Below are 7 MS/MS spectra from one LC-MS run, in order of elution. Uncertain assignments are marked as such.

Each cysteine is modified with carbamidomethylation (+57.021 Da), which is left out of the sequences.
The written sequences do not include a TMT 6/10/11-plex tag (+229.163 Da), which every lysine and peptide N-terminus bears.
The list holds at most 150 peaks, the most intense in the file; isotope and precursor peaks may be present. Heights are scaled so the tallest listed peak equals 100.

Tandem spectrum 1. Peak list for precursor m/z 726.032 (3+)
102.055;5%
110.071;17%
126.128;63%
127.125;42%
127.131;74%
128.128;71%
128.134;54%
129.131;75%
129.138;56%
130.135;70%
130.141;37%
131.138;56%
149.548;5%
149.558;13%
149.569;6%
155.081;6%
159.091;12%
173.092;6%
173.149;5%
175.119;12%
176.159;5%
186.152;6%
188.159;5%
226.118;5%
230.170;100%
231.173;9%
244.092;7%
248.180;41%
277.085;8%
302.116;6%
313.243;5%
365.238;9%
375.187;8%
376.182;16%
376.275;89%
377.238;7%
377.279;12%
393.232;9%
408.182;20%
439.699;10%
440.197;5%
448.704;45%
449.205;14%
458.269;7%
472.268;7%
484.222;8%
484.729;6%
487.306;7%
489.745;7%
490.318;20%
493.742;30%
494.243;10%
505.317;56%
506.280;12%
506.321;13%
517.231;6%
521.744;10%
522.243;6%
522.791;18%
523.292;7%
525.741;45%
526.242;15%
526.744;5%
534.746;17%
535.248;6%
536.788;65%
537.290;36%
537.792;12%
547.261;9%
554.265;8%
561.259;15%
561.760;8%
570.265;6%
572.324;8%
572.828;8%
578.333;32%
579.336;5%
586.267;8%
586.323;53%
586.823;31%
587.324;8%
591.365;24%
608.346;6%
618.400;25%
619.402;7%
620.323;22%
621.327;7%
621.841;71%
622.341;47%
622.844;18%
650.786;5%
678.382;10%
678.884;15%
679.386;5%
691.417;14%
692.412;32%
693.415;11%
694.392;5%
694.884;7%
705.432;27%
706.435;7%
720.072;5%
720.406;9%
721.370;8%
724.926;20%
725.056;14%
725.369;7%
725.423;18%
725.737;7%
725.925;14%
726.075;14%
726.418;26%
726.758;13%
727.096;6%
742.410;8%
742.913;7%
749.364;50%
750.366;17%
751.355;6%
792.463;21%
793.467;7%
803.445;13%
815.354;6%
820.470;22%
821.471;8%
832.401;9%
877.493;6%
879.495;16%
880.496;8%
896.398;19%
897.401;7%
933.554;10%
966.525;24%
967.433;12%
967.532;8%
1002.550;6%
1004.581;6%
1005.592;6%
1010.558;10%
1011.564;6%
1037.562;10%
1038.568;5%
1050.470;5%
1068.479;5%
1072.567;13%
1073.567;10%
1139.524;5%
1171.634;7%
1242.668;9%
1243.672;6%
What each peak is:
376.275 → y1
505.317 → y2
618.400 → y3
705.432 → y4
792.463 → y5
879.495 → y6
966.525 → y7
1037.562 → y8
377.238 → b1
506.280 → b2
620.323 → b3
749.364 → b4
896.398 → b5
967.433 → b6
1068.479 → b7
1139.524 → b8
487.306 → y2-18
832.401 → b5-64
1050.470 → b7-18
721.370 → a4
375.187 → int(SSSL)
102.055 → imm E
230.170 → cleaved tag
126.128 → reporter ion
127.125 → reporter ion
127.131 → reporter ion
128.128 → reporter ion
128.134 → reporter ion
129.131 → reporter ion
129.138 → reporter ion
130.135 → reporter ion
130.141 → reporter ion
131.138 → reporter ion
231.173 → cleaved tag isotope
377.279 → y1 isotope
506.321 → y2 isotope
619.402 → y3 isotope
621.327 → b3 isotope
706.435 → y4 isotope
750.366 → b4 isotope
793.467 → y5 isotope
880.496 → y6 isotope
897.401 → b5 isotope
967.532 → y7 isotope
1038.568 → y8 isotope
Likeliest peptide: FENEM[+15.9949]ATAASSSSLEK
ID confidence: 0.99
Lower-ranked matches: none
Mods: oxidation on M5
Backbone bonds with an ion: 15 of 15
Neutral mass: 2175.074 Da

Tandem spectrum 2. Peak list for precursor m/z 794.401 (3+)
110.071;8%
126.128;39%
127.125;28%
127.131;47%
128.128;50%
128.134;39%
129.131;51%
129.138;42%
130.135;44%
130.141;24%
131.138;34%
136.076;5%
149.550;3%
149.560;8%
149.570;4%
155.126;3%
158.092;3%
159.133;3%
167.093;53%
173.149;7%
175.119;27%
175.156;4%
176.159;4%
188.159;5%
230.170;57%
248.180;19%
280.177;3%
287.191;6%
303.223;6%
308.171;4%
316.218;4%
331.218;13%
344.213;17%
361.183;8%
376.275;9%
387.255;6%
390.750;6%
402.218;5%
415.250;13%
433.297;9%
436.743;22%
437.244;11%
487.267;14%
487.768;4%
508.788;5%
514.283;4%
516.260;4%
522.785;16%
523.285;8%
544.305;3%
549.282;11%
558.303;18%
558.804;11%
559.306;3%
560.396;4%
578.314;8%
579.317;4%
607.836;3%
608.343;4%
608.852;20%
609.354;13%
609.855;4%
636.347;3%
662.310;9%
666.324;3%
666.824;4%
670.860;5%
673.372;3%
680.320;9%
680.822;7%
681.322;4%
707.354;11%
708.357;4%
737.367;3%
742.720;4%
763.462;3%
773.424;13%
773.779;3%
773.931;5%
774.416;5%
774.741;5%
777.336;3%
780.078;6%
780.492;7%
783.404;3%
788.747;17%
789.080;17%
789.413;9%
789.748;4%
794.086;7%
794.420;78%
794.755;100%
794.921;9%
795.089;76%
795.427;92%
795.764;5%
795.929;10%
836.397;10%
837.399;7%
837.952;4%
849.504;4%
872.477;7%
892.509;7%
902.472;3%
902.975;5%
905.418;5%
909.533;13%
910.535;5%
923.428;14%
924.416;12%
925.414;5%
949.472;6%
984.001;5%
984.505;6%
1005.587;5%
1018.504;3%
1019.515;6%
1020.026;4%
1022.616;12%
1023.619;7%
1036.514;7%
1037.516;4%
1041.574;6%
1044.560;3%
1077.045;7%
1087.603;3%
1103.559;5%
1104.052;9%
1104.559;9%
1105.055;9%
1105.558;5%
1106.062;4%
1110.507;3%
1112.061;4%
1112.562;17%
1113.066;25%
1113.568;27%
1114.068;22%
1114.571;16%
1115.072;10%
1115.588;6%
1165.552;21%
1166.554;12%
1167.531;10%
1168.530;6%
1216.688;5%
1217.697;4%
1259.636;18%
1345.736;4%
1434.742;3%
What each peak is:
175.119 → y1
361.183 → y3
662.310 → y6
777.336 → y7
1110.507 → y10
1167.531 → y11
872.477 → b7
436.743 → b7^2+
487.267 → b8^2+
1044.560 → b9
522.785 → b9^2+
558.303 → b10^2+
607.836 → b11^2+
636.347 → b12^2+
1104.052 → b21^2+
158.092 → y1-17
670.860 → b13-18^2+
230.170 → cleaved tag
126.128 → reporter ion
127.125 → reporter ion
127.131 → reporter ion
128.128 → reporter ion
128.134 → reporter ion
129.131 → reporter ion
129.138 → reporter ion
130.135 → reporter ion
130.141 → reporter ion
131.138 → reporter ion
437.244 → b7^2+ isotope
487.768 → b8^2+ isotope
523.285 → b9^2+ isotope
558.804 → b10^2+ isotope
559.306 → b10^2+ 2nd isotope
608.343 → b11^2+ isotope
1104.559 → b21^2+ isotope
1105.055 → b21^2+ 2nd isotope
1105.558 → b21^2+ 3rd isotope
1168.530 → y11 isotope
Likeliest peptide: RGTGGVDTAAVGSVFDVSN[+0.9840]ADR
ID confidence: 0.98
Lower-ranked matches: none
Mods: deamidation on N19
Backbone bonds with an ion: 10 of 21
Neutral mass: 2380.181 Da

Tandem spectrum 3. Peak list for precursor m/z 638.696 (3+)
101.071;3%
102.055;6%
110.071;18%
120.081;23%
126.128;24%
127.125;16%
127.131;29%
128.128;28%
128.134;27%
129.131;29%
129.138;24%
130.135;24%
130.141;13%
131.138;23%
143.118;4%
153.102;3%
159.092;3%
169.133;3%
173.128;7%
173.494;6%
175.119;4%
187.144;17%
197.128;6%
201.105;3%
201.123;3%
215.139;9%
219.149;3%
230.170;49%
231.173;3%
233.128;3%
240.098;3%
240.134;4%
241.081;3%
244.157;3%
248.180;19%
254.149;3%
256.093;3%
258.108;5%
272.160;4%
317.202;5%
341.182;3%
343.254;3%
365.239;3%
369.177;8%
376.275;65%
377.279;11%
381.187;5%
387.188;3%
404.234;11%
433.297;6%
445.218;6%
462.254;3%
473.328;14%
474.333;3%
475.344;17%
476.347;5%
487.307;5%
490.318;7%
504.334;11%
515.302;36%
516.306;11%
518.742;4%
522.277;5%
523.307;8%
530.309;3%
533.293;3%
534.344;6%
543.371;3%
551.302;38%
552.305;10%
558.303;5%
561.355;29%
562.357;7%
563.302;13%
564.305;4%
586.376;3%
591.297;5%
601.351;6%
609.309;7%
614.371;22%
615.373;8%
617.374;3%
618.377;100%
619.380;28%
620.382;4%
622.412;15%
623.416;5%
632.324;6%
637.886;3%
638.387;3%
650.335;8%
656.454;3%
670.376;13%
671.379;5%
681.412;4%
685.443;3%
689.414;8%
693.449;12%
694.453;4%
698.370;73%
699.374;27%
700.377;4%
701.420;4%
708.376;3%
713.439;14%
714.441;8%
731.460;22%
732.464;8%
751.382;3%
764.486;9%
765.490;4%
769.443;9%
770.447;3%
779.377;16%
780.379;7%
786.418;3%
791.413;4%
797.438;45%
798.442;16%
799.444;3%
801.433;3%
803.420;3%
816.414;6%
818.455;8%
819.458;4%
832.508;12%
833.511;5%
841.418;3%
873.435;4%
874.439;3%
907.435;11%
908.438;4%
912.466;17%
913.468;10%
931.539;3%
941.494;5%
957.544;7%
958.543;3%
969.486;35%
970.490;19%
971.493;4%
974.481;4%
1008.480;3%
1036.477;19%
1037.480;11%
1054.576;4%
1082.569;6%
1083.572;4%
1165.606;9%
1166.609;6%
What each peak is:
376.275 → y1
504.334 → y2
561.355 → y3
618.377 → y4
731.460 → y5
832.508 → y6
317.202 → b1
404.234 → b2
551.302 → b3
698.370 → b4
797.438 → b5
912.466 → b6
969.486 → b7
1082.569 → b8
487.307 → y2-17
244.157 → y2-17^2+
601.351 → y4-17
533.293 → b3-18
1165.606 → b9-18
523.307 → a3
670.376 → a4
769.443 → a5
941.494 → a7
1054.576 → a8
957.544 → p^2+
187.144 → int(LT-28)
197.128 → int(LT-18)
215.139 → int(LT)
254.149 → int(GLT-18)
272.160 → int(GLT)
387.188 → int(N[+0.9840]GLT)
101.071 → imm Q
120.081 → imm F
230.170 → cleaved tag
126.128 → reporter ion
127.125 → reporter ion
127.131 → reporter ion
128.128 → reporter ion
128.134 → reporter ion
129.131 → reporter ion
129.138 → reporter ion
130.135 → reporter ion
130.141 → reporter ion
131.138 → reporter ion
231.173 → cleaved tag isotope
377.279 → y1 isotope
552.305 → b3 isotope
562.357 → y3 isotope
619.380 → y4 isotope
620.382 → y4 2nd isotope
671.379 → a4 isotope
699.374 → b4 isotope
700.377 → b4 2nd isotope
732.464 → y5 isotope
770.447 → a5 isotope
798.442 → b5 isotope
799.444 → b5 2nd isotope
833.511 → y6 isotope
913.468 → b6 isotope
970.490 → b7 isotope
971.493 → b7 2nd isotope
1083.572 → b8 isotope
1166.609 → b9-18 isotope
Likeliest peptide: SSFFVN[+0.9840]GLTLGGQK
ID confidence: 0.99
Lower-ranked matches: none
Mods: deamidation on N6
Backbone bonds with an ion: 13 of 13
Neutral mass: 1913.066 Da

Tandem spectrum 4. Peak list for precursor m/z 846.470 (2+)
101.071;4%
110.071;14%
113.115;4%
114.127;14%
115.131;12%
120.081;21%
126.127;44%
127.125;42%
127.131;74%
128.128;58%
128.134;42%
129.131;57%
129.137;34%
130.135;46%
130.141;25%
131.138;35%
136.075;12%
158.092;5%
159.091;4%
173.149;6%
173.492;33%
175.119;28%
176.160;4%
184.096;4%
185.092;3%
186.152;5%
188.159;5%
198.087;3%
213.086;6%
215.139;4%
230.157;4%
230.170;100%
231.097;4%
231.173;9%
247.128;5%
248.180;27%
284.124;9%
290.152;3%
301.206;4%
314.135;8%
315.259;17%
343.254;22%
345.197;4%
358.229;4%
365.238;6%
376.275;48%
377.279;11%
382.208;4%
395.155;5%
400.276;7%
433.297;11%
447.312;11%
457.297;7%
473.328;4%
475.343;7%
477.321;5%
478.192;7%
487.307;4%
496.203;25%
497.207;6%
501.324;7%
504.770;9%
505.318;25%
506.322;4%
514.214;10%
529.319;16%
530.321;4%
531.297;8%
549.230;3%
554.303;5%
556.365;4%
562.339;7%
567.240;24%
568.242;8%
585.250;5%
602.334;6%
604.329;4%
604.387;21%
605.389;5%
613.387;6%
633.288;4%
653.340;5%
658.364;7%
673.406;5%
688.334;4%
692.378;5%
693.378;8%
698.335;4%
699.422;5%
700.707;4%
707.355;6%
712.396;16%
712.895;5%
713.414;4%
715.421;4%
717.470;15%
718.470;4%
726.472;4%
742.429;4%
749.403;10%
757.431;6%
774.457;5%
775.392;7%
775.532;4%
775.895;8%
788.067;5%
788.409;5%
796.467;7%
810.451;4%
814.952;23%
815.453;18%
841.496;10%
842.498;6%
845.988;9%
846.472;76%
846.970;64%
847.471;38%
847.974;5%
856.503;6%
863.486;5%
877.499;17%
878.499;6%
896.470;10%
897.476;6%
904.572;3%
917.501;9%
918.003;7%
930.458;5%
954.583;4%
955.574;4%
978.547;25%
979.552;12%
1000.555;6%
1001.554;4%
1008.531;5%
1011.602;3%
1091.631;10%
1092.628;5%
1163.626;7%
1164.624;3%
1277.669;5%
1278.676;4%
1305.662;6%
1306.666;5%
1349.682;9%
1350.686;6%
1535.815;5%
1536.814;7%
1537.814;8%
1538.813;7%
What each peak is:
175.119 → y1
796.467 → y7
1000.555 → y9
1163.626 → y10
1349.682 → y12
343.254 → b1
400.276 → b2
529.319 → b3
692.378 → b4
749.403 → b5
896.470 → b6
1305.662 → b10
158.092 → y1-17
315.259 → a1
501.324 → a3
1277.669 → a10
846.472 → p^2+
120.081 → imm F
136.075 → imm Y
230.170 → cleaved tag
126.127 → reporter ion
127.125 → reporter ion
127.131 → reporter ion
128.128 → reporter ion
128.134 → reporter ion
129.131 → reporter ion
129.137 → reporter ion
130.135 → reporter ion
130.141 → reporter ion
131.138 → reporter ion
231.173 → cleaved tag isotope
530.321 → b3 isotope
846.970 → p^2+ isotope
847.471 → p^2+ 2nd isotope
847.974 → p^2+ 3rd isotope
897.476 → b6 isotope
1001.554 → y9 isotope
1164.624 → y10 isotope
1278.676 → a10 isotope
1306.666 → b10 isotope
1350.686 → y12 isotope
Likeliest peptide: LGEYGFQ[-17.0265]NALIVR
ID confidence: 0.35
Lower-ranked matches: LGEYGFQN[-17.0265]ALIVR (confidence 0.35); anything else (confidence 0.30)
Positional isomers that this scan does not fully resolve.
Neutral mass: 1690.925 Da

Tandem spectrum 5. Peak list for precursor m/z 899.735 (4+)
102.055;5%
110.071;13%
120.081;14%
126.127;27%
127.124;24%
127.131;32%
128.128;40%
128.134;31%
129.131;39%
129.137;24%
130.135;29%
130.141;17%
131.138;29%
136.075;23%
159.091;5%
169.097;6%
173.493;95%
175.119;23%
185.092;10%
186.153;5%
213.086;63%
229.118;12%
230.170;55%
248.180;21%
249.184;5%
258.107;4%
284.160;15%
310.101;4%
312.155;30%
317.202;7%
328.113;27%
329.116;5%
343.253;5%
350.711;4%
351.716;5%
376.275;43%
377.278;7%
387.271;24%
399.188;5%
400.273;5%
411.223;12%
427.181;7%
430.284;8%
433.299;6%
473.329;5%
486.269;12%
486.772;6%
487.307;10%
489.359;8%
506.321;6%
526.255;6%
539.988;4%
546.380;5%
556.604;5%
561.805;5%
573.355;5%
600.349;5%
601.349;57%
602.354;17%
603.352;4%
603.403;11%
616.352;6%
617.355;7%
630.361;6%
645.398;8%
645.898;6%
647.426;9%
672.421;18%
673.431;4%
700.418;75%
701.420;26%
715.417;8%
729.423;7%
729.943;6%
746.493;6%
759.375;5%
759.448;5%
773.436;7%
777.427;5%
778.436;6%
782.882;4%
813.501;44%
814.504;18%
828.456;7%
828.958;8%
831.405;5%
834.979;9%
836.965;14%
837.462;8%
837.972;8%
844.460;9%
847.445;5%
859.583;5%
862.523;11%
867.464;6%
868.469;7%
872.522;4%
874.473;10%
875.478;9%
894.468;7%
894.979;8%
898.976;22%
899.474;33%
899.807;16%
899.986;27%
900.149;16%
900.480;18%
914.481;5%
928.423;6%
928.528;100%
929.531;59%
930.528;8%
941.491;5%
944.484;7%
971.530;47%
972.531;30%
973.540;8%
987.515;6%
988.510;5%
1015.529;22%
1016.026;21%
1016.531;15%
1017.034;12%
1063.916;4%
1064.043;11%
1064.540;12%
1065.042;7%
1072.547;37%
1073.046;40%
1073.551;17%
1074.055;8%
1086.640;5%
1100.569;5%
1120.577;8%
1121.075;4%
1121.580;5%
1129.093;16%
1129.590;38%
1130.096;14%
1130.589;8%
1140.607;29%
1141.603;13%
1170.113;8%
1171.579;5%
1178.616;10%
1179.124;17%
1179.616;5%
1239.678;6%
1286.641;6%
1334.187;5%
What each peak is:
175.119 → y1
387.271 → y3
630.361 → y6
777.427 → y7
874.473 → y8
971.530 → y9
486.269 → y9^2+
1100.569 → y10
729.423 → y11^2+
836.965 → y13^2+
894.468 → y14^2+
1015.529 → y17^2+
1072.547 → y18^2+
1129.093 → y19^2+
1178.616 → y20^2+
1334.187 → y23^2+
317.202 → b1
430.284 → b2
487.307 → b3
601.349 → b4
700.418 → b5
813.501 → b6
928.528 → b7
1140.607 → b9
1239.678 → b10
828.456 → y13-17^2+
1064.043 → y18-17^2+
1120.577 → y19-17^2+
1170.113 → y20-17^2+
573.355 → a4
672.421 → a5
185.092 → int(DP-28)
213.086 → int(DP)
229.118 → int(ID)
312.155 → int(PDV)
328.113 → int(DPD)
411.223 → int(PDVV)
427.181 → int(DPDV)
102.055 → imm E
120.081 → imm F
230.170 → cleaved tag
126.127 → reporter ion
127.124 → reporter ion
127.131 → reporter ion
128.128 → reporter ion
128.134 → reporter ion
129.131 → reporter ion
129.137 → reporter ion
130.135 → reporter ion
130.141 → reporter ion
131.138 → reporter ion
329.116 → int(DPD) isotope
486.772 → y9^2+ isotope
602.354 → b4 isotope
603.352 → b4 2nd isotope
701.420 → b5 isotope
778.436 → y7 isotope
814.504 → b6 isotope
828.958 → y13-17^2+ isotope
837.462 → y13^2+ isotope
875.478 → y8 isotope
929.531 → b7 isotope
930.528 → b7 2nd isotope
972.531 → y9 isotope
973.540 → y9 2nd isotope
1016.026 → y17^2+ isotope
1016.531 → y17^2+ 2nd isotope
1017.034 → y17^2+ 3rd isotope
1064.540 → y18-17^2+ isotope
1065.042 → y18-17^2+ 2nd isotope
1073.046 → y18^2+ isotope
1073.551 → y18^2+ 2nd isotope
1074.055 → y18^2+ 3rd isotope
1121.075 → y19-17^2+ isotope
1121.580 → y19-17^2+ 2nd isotope
1129.590 → y19^2+ isotope
1130.096 → y19^2+ 2nd isotope
1130.589 → y19^2+ 3rd isotope
1141.603 → b9 isotope
1179.124 → y20^2+ isotope
1179.616 → y20^2+ 2nd isotope
Likeliest peptide: SLGNVIDPDVVINGGQDQSKEPPFGADVLR at M+1
ID confidence: 0.99
Lower-ranked matches: none
Mods: only the fixed ones
Backbone bonds with an ion: 22 of 29
Neutral mass: 3594.911 Da (M+1 peak)

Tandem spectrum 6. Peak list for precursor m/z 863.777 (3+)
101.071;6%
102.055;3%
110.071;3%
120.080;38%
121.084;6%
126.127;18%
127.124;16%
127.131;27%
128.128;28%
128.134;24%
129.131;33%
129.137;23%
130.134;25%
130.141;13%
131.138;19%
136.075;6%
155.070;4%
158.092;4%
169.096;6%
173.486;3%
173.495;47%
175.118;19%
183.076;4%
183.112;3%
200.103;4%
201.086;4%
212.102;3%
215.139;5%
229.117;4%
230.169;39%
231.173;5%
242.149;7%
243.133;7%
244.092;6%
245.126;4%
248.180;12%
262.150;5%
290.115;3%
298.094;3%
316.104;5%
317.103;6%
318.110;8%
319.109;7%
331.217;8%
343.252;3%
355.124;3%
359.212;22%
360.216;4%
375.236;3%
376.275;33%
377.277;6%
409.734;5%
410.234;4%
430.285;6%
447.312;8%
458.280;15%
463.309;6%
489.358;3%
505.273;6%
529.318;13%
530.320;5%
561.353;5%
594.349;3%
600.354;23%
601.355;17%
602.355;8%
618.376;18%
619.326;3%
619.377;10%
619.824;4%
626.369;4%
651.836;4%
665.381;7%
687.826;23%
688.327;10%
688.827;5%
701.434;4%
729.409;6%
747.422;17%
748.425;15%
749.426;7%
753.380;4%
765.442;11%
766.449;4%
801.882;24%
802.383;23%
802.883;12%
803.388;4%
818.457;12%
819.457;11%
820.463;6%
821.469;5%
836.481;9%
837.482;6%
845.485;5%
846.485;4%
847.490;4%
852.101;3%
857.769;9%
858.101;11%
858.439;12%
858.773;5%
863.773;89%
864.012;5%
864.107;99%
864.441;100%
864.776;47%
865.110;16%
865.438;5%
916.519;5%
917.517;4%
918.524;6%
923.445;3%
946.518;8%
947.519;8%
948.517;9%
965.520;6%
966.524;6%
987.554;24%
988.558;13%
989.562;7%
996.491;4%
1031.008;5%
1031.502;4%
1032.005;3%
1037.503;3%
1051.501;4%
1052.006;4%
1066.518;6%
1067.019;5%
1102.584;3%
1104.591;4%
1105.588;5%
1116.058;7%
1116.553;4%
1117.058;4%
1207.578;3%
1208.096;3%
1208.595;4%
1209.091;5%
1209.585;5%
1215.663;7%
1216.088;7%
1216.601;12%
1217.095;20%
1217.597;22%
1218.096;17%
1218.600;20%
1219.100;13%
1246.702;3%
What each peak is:
175.118 → y1
262.150 → y2
375.236 → y3
845.485 → y7
916.519 → y8
987.554 → y9
1102.584 → y10
1215.663 → y11
1031.008 → y19^2+
1066.518 → y20^2+
1116.058 → y21^2+
359.212 → b1
458.280 → b2
529.318 → b3
600.354 → b4
747.422 → b5
818.457 → b6
946.518 → b7
158.092 → y1-17
245.126 → y2-17
729.409 → b5-18
331.217 → a1
430.285 → a2
918.524 → a7
857.769 → p-18^3+
863.773 → p^3+
242.149 → int(VAA)
101.071 → imm Q
102.055 → imm E
120.080 → imm F
230.169 → cleaved tag
126.127 → reporter ion
127.124 → reporter ion
127.131 → reporter ion
128.128 → reporter ion
128.134 → reporter ion
129.131 → reporter ion
129.137 → reporter ion
130.134 → reporter ion
130.141 → reporter ion
131.138 → reporter ion
121.084 → imm F isotope
231.173 → cleaved tag isotope
360.216 → b1 isotope
530.320 → b3 isotope
601.355 → b4 isotope
602.355 → b4 2nd isotope
748.425 → b5 isotope
749.426 → b5 2nd isotope
819.457 → b6 isotope
820.463 → b6 2nd isotope
821.469 → b6 3rd isotope
846.485 → y7 isotope
847.490 → y7 2nd isotope
858.101 → p-18^3+ isotope
858.439 → p-18^3+ 2nd isotope
858.773 → p-18^3+ 3rd isotope
864.107 → p^3+ isotope
864.441 → p^3+ 2nd isotope
864.776 → p^3+ 3rd isotope
917.517 → y8 isotope
947.519 → b7 isotope
948.517 → b7 2nd isotope
988.558 → y9 isotope
989.562 → y9 2nd isotope
1031.502 → y19^2+ isotope
1032.005 → y19^2+ 2nd isotope
1067.019 → y20^2+ isotope
1116.553 → y21^2+ isotope
1117.058 → y21^2+ 2nd isotope
Likeliest peptide: EVAAFAQFGSDLDAATQQLLSR with a sodium ion in place of a proton (+21.982 Da); the site is not settled
ID confidence: 0.90
Lower-ranked matches: none
Neutral mass: 2588.309 Da

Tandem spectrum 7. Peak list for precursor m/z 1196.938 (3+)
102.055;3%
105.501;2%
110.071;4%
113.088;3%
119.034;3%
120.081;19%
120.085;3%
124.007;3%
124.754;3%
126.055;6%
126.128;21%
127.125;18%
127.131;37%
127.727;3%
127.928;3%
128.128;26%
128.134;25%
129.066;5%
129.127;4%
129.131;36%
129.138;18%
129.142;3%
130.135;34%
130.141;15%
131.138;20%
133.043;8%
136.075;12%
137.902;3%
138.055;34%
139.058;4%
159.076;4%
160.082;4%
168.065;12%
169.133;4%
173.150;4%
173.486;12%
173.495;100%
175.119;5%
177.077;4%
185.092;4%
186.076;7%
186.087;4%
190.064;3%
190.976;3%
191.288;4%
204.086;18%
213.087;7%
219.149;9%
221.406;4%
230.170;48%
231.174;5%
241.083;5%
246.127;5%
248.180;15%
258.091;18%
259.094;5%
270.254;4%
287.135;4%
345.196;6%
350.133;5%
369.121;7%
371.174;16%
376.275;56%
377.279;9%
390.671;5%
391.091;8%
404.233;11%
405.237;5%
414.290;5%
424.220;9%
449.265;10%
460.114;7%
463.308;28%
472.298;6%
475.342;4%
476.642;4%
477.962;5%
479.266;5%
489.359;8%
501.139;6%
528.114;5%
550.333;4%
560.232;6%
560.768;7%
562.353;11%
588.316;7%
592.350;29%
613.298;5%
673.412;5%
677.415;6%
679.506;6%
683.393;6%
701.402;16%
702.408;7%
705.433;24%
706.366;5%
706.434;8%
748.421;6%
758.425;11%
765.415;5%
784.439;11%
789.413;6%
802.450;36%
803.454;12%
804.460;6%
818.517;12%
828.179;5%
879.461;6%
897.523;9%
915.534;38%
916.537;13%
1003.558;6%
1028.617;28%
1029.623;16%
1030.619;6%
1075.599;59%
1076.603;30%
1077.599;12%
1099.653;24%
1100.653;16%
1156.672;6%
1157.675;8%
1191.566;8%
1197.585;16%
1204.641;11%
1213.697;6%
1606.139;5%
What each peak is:
376.275 → y1
463.308 → y2
592.350 → y3
705.433 → y4
818.517 → y5
1075.599 → y7
1204.641 → y8
404.233 → b2
588.316 → b4
701.402 → b5
802.450 → b6
915.534 → b7
1028.617 → b8
1099.653 → b9
1156.672 → b10
1213.697 → b11
683.393 → b5-18
784.439 → b6-18
897.523 → b7-18
673.412 → a5
129.066 → int(AG)
185.092 → int(SP)
186.087 → int(GQ)
258.091 → int(PC)
371.174 → int(PCI)
391.091 → int(CDD)
613.298 → int(PCIIE)
102.055 → imm E
120.081 → imm F
133.043 → imm C(cam)
136.075 → imm Y
230.170 → cleaved tag
126.128 → reporter ion
127.125 → reporter ion
127.131 → reporter ion
128.128 → reporter ion
128.134 → reporter ion
129.127 → reporter ion
129.131 → reporter ion
129.138 → reporter ion
129.142 → reporter ion
130.135 → reporter ion
130.141 → reporter ion
131.138 → reporter ion
231.174 → cleaved tag isotope
259.094 → int(PC) isotope
377.279 → y1 isotope
405.237 → b2 isotope
702.408 → b5 isotope
706.434 → y4 isotope
803.454 → b6 isotope
804.460 → b6 2nd isotope
916.537 → b7 isotope
1029.623 → b8 isotope
1030.619 → b8 2nd isotope
1076.603 → y7 isotope
1077.599 → y7 2nd isotope
1100.653 → b9 isotope
1157.675 → b10 isotope
Likeliest peptide: SSPSLTILAGGQCDDSVGYFVEPCIIESK at M+1
ID confidence: 0.99
Lower-ranked matches: none
Mods: only the fixed ones
Backbone bonds with an ion: 16 of 28
Neutral mass: 3587.792 Da (M+1 peak)

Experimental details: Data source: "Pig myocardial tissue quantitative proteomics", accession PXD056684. Taxon: Sus scrofa domesticus. The study asks how low cumulative doses of doxorubicin affect the myocardium of pigs with pre-existing left ventricular pressure overload from aortic banding. Sixteen pigs were split into control, doxorubicin, banding and banding plus doxorubicin groups, and the heart tissue was analysed by TMT10plex quantitative proteomics, with groups mixed within each multiplex run. Myocardial proteins were digested with trypsin on 30K filters and labelled with TMT10plex. Peptides were separated on a 50 cm C18 nano-column with a 300 min gradient and analysed on an Orbitrap Fusion by DDA with HCD fragmentation. The sample: strain: Large White; material: myocardial tissue. The peptides come from proteins digested with trypsin. The spectra come from Orbitrap Fusion, and fragmentation was by HCD.